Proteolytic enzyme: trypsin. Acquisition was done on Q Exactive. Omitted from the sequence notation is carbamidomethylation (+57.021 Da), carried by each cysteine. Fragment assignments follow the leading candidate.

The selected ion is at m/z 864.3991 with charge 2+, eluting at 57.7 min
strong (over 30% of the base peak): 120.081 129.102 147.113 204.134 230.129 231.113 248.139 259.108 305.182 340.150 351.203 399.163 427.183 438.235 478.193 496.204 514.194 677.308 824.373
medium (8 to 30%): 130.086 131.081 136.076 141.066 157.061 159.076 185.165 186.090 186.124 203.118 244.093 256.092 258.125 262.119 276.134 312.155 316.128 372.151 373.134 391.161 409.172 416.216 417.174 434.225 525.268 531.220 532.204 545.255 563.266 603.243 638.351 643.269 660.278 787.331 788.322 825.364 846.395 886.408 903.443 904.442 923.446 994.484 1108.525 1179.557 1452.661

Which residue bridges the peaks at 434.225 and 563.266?
The gap comes to 129.041. The residue that fits is glutamate (E), residue mass 129.043.

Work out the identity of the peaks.
- y1 +K, 147.113
- y2 +G, 204.134
- y3 +T, 305.182
- y4 +E, 434.225
- y5 +E, 563.266
- y6 +N, 677.308
- y7 +F, 824.373
- y8 +V, 923.446
- y9 +A, 994.484
- y10 +N, 1108.525
- y11 +A, 1179.557
- y14 +GTD, 1452.661
- b2 +QF, 276.134
- y1-H2O, 129.102
- y1-NH3, 130.086
- y2-H2O, 186.124
- y4-H2O, 416.216
- y5-H2O, 545.255
- y6-NH3, 660.278
- b2-H2O, 258.125
- b2-NH3, 259.108
- b3-NH3, 316.128
- b4-NH3, 417.174
- b5-H2O, 531.220
- b5-NH3, 532.204
- b6-NH3, 603.243
- b8-H2O, 787.331
- b8-NH3, 788.322
- b9-H2O, 886.408
- a2, 248.139
- int(GT-CO), 131.081
- int(GT-H2O), 141.066
- int(GT), 159.076
- int(NE), 244.093
- int(FN), 262.119
- int(DANA), 372.151
- int(NEE), 373.134
- int(FNE), 391.161
- imm(F), 120.081

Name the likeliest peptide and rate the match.
QFGTDANAVFNEETGK (99%)

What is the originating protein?
Transcription termination/antitermination protein NusA (nusA, Q73NP5), residues 38 to 53.

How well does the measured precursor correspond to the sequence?
By calculation the m/z is 864.3972, which means an error of +2.2 ppm.